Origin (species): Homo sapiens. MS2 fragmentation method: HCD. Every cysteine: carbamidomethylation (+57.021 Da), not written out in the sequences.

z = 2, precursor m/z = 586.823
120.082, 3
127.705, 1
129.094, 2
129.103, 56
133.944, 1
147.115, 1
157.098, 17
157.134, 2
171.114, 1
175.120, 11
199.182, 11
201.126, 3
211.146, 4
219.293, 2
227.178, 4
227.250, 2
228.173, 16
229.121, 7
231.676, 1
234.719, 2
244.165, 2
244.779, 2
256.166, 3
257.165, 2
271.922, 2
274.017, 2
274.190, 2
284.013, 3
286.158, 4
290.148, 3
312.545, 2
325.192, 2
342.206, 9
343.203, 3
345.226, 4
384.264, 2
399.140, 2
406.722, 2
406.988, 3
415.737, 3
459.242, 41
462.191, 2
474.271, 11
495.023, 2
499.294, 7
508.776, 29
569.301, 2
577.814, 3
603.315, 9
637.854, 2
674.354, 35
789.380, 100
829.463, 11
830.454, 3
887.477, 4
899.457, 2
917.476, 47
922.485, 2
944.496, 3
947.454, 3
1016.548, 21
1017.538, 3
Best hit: GVVKDAEEAVR - high, 99%
Mods: none; Molecular formula: C49H85N15O18; Matched intensity: 78%; Bonds covered: 9 of 10; Neutral mass: 1171.631 Da; Stretches of unproven order: G1-V2
Ions assigned:
120.082, 3 ?
127.705, 1 ?
129.094, 2 ?
129.103, 56 a2+
133.944, 1 ?
147.115, 1 ?
157.098, 17 b2+
157.134, 2 ?
171.114, 1 internal AV
175.120, 11 y1+
199.182, 11 ?
201.126, 3 ?
211.146, 4 ?
219.293, 2 ?
227.178, 4 ?
227.250, 2 ?
228.173, 16 a3+
229.121, 7 ?
231.676, 1 ?
234.719, 2 ?
244.165, 2 ?
244.779, 2 ?
256.166, 3 b3+
257.165, 2 y2-NH3+
271.922, 2 ?
274.017, 2 ?
274.190, 2 y2+
284.013, 3 ?
286.158, 4 ?
290.148, 3 ?
312.545, 2 ?
325.192, 2 ?
342.206, 9 ?
343.203, 3 internal VKD
345.226, 4 y3+
384.264, 2 b4+
399.140, 2 ?
406.722, 2 ?
406.988, 3 ?
415.737, 3 ?
459.242, 41 y8++
462.191, 2 ?
474.271, 11 y4+
495.023, 2 ?
499.294, 7 b5+
508.776, 29 y9++
569.301, 2 ?
577.814, 3 p-H2O++
603.315, 9 y5+
637.854, 2 ?
674.354, 35 y6+
789.380, 100 y7+
829.463, 11 ?
830.454, 3 ?
887.477, 4 ?
899.457, 2 b9+
917.476, 47 y8+
922.485, 2 ?
944.496, 3 ?
947.454, 3 ?
1016.548, 21 y9+
1017.538, 3 ?